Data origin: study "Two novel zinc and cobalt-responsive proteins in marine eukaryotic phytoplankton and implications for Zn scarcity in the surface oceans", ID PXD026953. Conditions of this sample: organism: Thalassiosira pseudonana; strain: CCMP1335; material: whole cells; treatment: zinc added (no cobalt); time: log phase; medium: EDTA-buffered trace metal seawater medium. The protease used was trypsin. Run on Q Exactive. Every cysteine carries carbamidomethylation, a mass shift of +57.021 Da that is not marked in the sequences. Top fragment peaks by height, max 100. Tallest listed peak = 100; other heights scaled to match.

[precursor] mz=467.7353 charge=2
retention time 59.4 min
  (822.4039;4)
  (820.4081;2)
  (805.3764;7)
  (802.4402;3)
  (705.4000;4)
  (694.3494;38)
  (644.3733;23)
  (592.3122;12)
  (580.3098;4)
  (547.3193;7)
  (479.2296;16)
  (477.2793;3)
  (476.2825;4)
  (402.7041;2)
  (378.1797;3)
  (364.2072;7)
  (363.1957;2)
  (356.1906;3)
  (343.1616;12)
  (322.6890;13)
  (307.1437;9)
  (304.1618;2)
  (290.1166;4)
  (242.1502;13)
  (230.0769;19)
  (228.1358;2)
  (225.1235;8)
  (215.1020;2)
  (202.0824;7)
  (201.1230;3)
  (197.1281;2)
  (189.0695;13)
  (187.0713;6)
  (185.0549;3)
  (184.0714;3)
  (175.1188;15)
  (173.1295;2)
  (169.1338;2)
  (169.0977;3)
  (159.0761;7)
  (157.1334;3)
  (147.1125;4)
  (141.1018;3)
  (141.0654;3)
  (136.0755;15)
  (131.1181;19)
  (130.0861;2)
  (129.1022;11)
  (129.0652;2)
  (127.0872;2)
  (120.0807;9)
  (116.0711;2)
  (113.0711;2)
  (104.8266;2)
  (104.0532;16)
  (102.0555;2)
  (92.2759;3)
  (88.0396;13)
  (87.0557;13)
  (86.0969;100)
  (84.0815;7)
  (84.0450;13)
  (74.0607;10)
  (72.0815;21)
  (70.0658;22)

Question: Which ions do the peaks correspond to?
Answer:
74.0607: immonium T
84.0815: immonium K-17
86.0969: immonium L/I
87.0557: a1
88.0396: immonium D
129.1022: y1-18
130.0861: y1-17
147.1125: y1
202.0824: a2
230.0769: b2
290.1166: y2-17
307.1437: y2
343.1616: b3
378.1797: y3
479.2296: y4
592.3122: y5
705.4000: y6

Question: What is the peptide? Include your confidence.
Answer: NDLLTACK
ID confidence: high, 99%
Other candidates: none in contention
Further peaks fit a co-eluting peptide: MGTPALTSR [z=2] - y1 175.1188, b2 189.0695, y3 363.1957, y4 476.2825, y5 547.3193, y6 644.3733, y8 802.4402